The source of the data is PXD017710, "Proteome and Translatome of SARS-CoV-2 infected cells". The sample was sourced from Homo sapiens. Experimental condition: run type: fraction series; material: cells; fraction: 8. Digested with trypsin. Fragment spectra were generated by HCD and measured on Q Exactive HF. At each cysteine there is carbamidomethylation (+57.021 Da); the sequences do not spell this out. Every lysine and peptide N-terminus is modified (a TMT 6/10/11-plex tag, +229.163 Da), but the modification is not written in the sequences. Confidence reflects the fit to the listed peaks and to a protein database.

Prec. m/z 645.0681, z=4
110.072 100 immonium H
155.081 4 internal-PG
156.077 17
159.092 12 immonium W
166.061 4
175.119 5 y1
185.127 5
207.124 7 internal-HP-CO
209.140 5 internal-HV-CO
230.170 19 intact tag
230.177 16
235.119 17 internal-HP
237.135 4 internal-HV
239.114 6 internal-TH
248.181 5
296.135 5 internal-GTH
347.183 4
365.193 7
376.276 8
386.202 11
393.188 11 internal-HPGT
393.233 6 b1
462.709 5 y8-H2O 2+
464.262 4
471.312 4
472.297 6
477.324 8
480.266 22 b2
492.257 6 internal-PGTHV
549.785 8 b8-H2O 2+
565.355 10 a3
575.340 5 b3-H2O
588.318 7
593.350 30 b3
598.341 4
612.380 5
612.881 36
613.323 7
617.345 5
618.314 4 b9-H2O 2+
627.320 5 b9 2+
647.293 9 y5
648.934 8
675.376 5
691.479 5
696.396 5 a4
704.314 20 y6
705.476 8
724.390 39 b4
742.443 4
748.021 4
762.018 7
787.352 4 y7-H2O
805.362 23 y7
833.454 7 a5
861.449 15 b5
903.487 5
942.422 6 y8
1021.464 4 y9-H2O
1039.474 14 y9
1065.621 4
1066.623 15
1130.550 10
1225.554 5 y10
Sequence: YSIMHPGTHVWPHTGPTNCR
Reliability: 0.99
Molecular formula: C111[13C]4H170N33[15N]O30S2
Bonds covered: 13 of 19
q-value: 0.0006
Protein's organism: Homo sapiens
Measured neutral mass: 2576.243 Da
Residues the ladder does not order: P6-H9, P16-C19